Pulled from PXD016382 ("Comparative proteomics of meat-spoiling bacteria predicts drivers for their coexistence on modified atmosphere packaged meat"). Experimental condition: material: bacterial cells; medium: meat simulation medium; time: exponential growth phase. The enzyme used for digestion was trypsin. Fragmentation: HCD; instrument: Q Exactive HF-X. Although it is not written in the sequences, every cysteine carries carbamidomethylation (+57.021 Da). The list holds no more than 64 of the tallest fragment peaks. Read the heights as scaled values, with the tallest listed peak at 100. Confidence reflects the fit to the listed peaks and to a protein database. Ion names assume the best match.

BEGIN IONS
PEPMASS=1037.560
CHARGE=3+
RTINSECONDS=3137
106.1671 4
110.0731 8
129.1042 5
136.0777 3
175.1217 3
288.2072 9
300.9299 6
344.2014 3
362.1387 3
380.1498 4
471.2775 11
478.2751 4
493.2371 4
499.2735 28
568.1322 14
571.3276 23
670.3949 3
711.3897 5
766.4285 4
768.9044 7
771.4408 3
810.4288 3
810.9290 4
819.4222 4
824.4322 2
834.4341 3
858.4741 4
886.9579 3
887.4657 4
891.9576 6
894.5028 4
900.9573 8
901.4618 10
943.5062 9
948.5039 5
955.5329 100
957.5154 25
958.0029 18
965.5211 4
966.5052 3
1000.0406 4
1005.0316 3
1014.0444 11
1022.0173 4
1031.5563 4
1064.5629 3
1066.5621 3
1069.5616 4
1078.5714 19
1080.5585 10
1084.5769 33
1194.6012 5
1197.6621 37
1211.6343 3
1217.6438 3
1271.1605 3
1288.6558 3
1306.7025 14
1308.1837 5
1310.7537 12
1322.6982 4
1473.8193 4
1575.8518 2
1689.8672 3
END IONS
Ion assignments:
- 175.1217: y(1)
- 288.2072: y(2)
- 571.3276: y(5)
- 670.3949: y(6)
- 771.4408: y(7)
- 858.4741: y(8)
- 955.5329: y(9)
- 478.2751: y(9)(2+)
- 1084.5769: y(10)
- 1197.6621: y(11)
- 1310.7537: y(12)
- 1473.8193: y(13)
- 1689.8672: y(15)
- 1306.7025: y(25)(2+)
- 499.2735: b(4)
- 766.4285: b(7)
- 894.5028: b(8)
- 965.5211: b(9)
- 1080.5585: b(10)
- 1194.6012: b(12)
- 1322.6982: b(13)
- 711.3897: b(14)(2+)
- 768.9044: b(15)(2+)
- 819.4222: b(16)(2+)
- 900.9573: b(17)(2+)
- 957.5154: b(18)(2+)
- 1014.0444: b(19)(2+)
- 1078.5714: b(20)(2+)
- 1066.5621: y(10)-H2O
- 1064.5629: y(20)-H2O(2+)
- 344.2014: b(3)-H2O
- 948.5039: b(9)-NH3
- 810.4288: b(16)-H2O(2+)
- 810.9290: b(16)-NH3(2+)
- 891.9576: b(17)-H2O(2+)
- 1005.0316: b(19)-H2O(2+)
- 1069.5616: b(20)-H2O(2+)
- 471.2775: a(4)
- 1031.5563: p-H2O(3+)
- 362.1387: int DTY-H2O
- 380.1498: int DTY
- 493.2371: int DTYI
- 110.0731: H immonium
- 136.0777: Y immonium
- 901.4618: b(17)(2+) iso1
Peptide: FTIHPGIQADGGKVDTYIIEPSTVPGEIR [confident]
Formula: C140H220N36O44
Calculated mass: 3109.6084 Da
Explained intensity: 83%
Backbone bonds with an ion: 20 of 28
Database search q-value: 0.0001
Protein match: Arginine deiminase (arcA, A0AAW9JM70)
Position in protein: 283-311
Organism: Carnobacterium maltaromaticum
Observed mass: 3109.658 Da
Order not shown by the fragments: F1-H4, P5-I7, P25-E27